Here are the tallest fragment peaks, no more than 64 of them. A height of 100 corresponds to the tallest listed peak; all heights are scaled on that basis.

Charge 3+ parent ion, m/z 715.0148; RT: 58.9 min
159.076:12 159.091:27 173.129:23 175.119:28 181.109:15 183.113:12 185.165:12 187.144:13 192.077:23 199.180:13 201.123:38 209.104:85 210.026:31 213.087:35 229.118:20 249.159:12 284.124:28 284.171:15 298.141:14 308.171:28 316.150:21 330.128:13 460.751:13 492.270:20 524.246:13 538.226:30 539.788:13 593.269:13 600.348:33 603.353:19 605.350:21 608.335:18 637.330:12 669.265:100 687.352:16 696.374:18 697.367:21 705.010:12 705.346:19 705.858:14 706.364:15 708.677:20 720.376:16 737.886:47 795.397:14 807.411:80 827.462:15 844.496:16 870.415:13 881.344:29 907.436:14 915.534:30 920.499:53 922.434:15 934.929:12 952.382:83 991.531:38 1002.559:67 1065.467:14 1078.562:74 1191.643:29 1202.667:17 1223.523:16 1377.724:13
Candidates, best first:
- AHVDDMPN[Deamidated]ALSALSDLHAHK (99%)
Chemical formula: C91H143N27O31S
Monoisotopic mass: 2142.0164 Da
Mass error: +2.9 ppm
Matched intensity: 61%
Bond coverage: 14 of 19
From protein: Hemoglobin subunit alpha (HBA1, P69905)
Position in protein: 72-91
Taxon: Homo sapiens
Matched peaks: SA internal at 159.076, LS-CO internal at 173.129, a(2)+ at 181.109, LS-H2O internal at 183.113, LS internal at 201.123, b(2)+ at 209.104, PN[Deamidated] internal at 213.087, DL internal at 229.118, PN[Deamidated]A internal at 284.124, y(2)+ at 284.171, LSD-H2O internal at 298.141, b(3)+ at 308.171, LSD internal at 316.150, VDD internal at 330.128, y(8)++ at 460.751, y(4)+ at 492.270, b(5)+ at 538.226, y(10)++ at 539.788, y(5)+ at 605.350, b(6)+ at 669.265, y(6)+ at 720.376, y(14)++ at 737.886, y(7)+ at 807.411, b(8)+ at 881.344, y(8)+ at 920.499, b(9)+ at 952.382, y(9)+ at 991.531, b(10)+ at 1065.467, y(10)+ at 1078.562, y(11)+ at 1191.643

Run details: The sample comes from Homo sapiens. The sample: material: lung tissue; clinical group: adjacent non-malignant lung tissue; method: nanoLC-MS/MS, Q Exactive Plus, data-dependent, label-free. The experiment used HCD for fragmentation.